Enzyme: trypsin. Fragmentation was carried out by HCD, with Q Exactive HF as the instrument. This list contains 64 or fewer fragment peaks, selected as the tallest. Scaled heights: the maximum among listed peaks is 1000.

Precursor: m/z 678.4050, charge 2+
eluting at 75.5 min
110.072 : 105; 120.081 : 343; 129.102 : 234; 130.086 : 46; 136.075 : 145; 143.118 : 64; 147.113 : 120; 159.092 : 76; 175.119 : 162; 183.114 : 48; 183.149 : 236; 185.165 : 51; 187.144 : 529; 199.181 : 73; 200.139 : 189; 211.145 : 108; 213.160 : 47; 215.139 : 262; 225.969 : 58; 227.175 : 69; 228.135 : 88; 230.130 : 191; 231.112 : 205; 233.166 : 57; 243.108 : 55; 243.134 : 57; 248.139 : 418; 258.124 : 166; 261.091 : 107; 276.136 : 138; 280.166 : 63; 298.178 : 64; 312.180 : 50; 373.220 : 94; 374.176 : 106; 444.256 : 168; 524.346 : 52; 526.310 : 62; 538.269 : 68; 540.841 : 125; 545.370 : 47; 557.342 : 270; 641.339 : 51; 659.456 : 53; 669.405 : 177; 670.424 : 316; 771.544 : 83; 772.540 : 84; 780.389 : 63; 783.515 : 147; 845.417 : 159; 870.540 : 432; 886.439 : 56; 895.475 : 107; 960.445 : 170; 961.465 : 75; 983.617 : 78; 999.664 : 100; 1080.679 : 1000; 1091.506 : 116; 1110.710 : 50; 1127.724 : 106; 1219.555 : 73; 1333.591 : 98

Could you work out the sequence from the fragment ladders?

Charge 2+ and m/z 678.4050 put the neutral mass of the precursor at 1354.795 Da.

The y ladder begins at 19.018 (water plus a proton) and is read from the C-terminus:
y1 175.119: +156.101 = R
y3 373.220: +198.101 = a gap consistent with P + T
y4 444.256: +71.036 = A
y5 557.342: +113.086 = L/I
y6 670.424: +113.082 = L/I
y7 783.515: +113.091 = L/I
y8 870.540: +87.025 = S
y9 983.617: +113.077 = L/I
y10 1080.679: +97.062 = P
Mass difference, last y ion to MH+: 275.12 = a gap consistent with F + Q, or K + M(+15.99)

Reading, N- to C-terminus: [275.12]PLSLLLA[198.101]R (unresolved stretches are given as masses). Leu and Ile weigh the same, so both are written L.

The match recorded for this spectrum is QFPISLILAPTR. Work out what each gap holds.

275.12 Da is QF, whose residues add up to 275.127.
198.101 Da is PT, whose residues add up to 198.100.
Whole peptide: calculated 1354.797 Da, measured 1354.795.

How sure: 99%
Ions assigned:
imm F: 120.081
y(1): 175.119
internal-PI-28: 183.149
internal-LI-28: 199.181
internal-PI: 211.145
internal-LI: 227.175
a(2): 248.139
b(2)-18: 258.124
b(2): 276.136
internal-PIS-18: 280.166
internal-PIS: 298.178
y(3): 373.220
y(4): 444.256
internal-PISLI: 524.346
y(10)^2+: 540.841
y(5): 557.342
prec-18^2+: 669.405
y(6): 670.424
y(7): 783.515
y(8): 870.540
y(9): 983.617
y(10): 1080.679